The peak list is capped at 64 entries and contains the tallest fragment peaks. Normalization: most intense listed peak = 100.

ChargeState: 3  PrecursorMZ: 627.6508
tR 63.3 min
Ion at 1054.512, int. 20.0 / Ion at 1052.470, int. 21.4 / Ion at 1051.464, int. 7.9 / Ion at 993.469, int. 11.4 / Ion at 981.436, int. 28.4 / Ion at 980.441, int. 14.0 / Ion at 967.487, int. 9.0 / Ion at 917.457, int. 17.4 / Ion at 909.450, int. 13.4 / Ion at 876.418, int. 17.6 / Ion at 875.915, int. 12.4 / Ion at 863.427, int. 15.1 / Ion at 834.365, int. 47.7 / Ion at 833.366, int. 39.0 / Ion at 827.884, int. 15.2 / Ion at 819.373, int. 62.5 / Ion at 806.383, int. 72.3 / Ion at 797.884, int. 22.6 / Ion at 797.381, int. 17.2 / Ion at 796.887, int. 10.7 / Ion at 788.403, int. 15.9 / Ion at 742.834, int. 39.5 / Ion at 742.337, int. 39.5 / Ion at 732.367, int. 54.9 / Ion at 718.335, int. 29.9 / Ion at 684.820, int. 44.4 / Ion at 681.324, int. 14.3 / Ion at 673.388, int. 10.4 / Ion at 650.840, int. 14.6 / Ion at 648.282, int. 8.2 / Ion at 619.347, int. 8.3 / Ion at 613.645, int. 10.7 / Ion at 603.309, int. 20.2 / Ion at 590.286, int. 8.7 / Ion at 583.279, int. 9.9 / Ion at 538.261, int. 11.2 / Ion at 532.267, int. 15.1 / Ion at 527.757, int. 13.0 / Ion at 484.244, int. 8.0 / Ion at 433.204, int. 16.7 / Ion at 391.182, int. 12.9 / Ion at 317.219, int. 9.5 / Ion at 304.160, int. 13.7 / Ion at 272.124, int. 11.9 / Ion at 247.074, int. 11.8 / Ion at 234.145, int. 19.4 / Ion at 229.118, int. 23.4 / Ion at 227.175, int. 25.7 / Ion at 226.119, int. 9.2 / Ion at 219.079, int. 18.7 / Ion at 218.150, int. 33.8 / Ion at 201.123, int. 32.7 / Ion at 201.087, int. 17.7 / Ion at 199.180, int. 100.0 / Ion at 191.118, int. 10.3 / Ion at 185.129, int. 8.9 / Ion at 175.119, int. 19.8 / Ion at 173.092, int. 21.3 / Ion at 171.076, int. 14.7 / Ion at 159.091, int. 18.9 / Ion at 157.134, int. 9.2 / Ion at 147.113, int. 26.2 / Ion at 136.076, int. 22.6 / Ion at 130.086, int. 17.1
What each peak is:
130.086 y1-17
147.113 y1
201.123 y2-17
218.150 y2
317.219 y3
527.757 y9^2
538.261 b9-18^2
583.279 y10-17^2
673.388 y6
684.820 y12^2
718.335 b12^2
742.337 y13^2
742.834 y13^2 M+1
788.403 y7
797.381 y14-18^2
797.884 y14-18^2 M+1
806.383 y14^2
917.457 y8
1054.512 y9
Sequences that fit:
  [Carbamyl]-IIKDGEQHEDLNEVAK | 0.98
Mods: carbamylation on the N-terminus
Chemical formula: C79H129N23O30
Monoisotopic mass: 1879.9276 Da
Error: +1.6 ppm
Intensity explained: 35%
Bond coverage: 11 of 15
Order not shown by the fragments: I1-I2, G5-Q7, L11-N12

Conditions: Sample from Homo sapiens. Conditions of this sample: strain: LoVo. Enzymatic digestion was performed using trypsin. Precursor fragmentation: HCD.